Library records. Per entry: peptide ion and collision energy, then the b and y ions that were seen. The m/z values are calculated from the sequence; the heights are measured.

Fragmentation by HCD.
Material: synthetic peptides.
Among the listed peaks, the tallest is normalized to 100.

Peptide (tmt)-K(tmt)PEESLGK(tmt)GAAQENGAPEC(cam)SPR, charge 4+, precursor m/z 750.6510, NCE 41
175.119: 19 <y_1>
272.172: 22 <y_2>
294.218: 36 <b_1++>
359.204: 11 <y_3>
373.169: 18 <y_6++>
407.265: 20 <b_3++>
471.787: 25 <b_4++>
515.303: 24 <b_5++>
519.234: 48 <y_4>
519.659: 6 <b_8+++>
538.666: 13 <b_9+++>
562.345: 28 <b_10+++>
571.845: 10 <b_6++>
586.024: 19 <b_11+++>
587.428: 51 <b_1>
600.355: 6 <b_7++>
628.710: 26 <b_12+++>
648.277: 19 <y_5>
671.724: 19 <b_13+++>
709.739: 20 <b_14+++>
728.746: 24 <b_15+++>
745.330: 100 <y_6>
752.425: 8 <b_16+++>
778.984: 6 <b_8++>
807.495: 8 <b_9++>
813.523: 5 <b_3>
816.367: 13 <y_7>
843.014: 13 <b_10++>
873.388: 27 <y_8>
878.532: 12 <b_11++>
929.457: 6 <y_16++>
942.562: 16 <b_12++>
985.999: 5 <y_17++>
987.431: 28 <y_9>
1007.083: 5 <b_13++>
1064.104: 4 <b_14++>
1092.615: 8 <b_15++>
1094.037: 2 <y_19++>
1116.474: 15 <y_10>
1128.134: 2 <b_16++>
1142.682: 4 <b_6>
1207.084: 11 <y_21++>
1244.532: 8 <y_11>
1315.570: 9 <y_12>
1386.607: 4 <y_13>
1443.628: 9 <y_14>

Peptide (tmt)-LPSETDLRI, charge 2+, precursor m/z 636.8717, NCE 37
132.102: 1 <y_1>
288.203: 58 <y_2>
343.254: 68 <b_1>
401.287: 100 <y_3>
440.307: 1 <b_2>
516.314: 1 <y_4>
527.339: 3 <b_3>
571.324: 5 <b_8++>
617.362: 5 <y_5>
656.382: 8 <b_4>
757.429: 3 <b_5>
833.436: 3 <y_7>
872.456: 49 <b_6>
930.489: 32 <y_8>
985.540: 3 <b_7>

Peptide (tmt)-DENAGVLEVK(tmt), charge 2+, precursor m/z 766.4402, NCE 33
345.197: 51 <b_1>
376.276: 100 <y_1>
474.240: 43 <b_2>
475.344: 73 <y_2>
588.283: 33 <b_3>
604.387: 36 <y_3>
659.320: 29 <b_4>
716.341: 26 <b_5>
717.471: 42 <y_4>
815.410: 40 <b_6>
816.539: 6 <y_5>
873.561: 21 <y_6>
928.494: 18 <b_7>
944.598: 12 <y_7>
1057.536: 26 <b_8>
1058.641: 11 <y_8>
1156.605: 11 <b_9>
1187.683: 7 <y_9>

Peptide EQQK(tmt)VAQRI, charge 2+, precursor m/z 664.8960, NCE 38
258.108: 15 <b_2>
288.203: 18 <y_2>
416.262: 13 <y_3>
536.345: 20 <y_7++>
586.367: 15 <y_5>
599.349: 100 <b_8++>
600.375: 60 <y_8++>
743.425: 30 <b_4>
842.493: 14 <b_5>
913.530: 23 <b_6>
1041.589: 27 <b_7>

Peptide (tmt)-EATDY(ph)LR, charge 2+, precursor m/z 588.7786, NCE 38
175.119: 100 <y_1>
288.203: 7 <y_2>
359.213: 42 <b_1>
430.250: 19 <b_2>
531.233: 59 <y_3>
646.325: 96 <b_4>
747.307: 9 <y_5>
818.344: 24 <y_6>
889.354: 29 <b_5>
1002.438: 16 <b_6>

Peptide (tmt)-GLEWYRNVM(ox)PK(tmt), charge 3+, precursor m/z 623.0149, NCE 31
237.168: 6 <y_2++>
310.686: 6 <y_3++>
376.276: 12 <y_1>
400.276: 6 <b_2>
473.328: 100 <y_2>
517.785: 38 <b_6++>
529.318: 50 <b_3>
574.806: 19 <b_7++>
620.364: 19 <y_3>
624.340: 6 <b_8++>
669.863: 31 <y_8++>
697.858: 12 <b_9++>
715.398: 25 <b_4>
734.384: 12 <y_9++>
790.926: 6 <y_10++>
833.475: 12 <y_5>
878.461: 19 <b_5>

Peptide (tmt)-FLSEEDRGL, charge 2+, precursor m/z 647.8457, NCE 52
132.102: 23 <y_1>
189.123: 13 <y_2>
345.224: 58 <y_3>
377.239: 100 <b_1>
460.251: 18 <y_4>
490.323: 39 <b_2>
577.355: 25 <b_3>
589.294: 6 <y_5>
706.397: 11 <b_4>
805.369: 5 <y_7>
835.440: 3 <b_5>
950.467: 2 <b_6>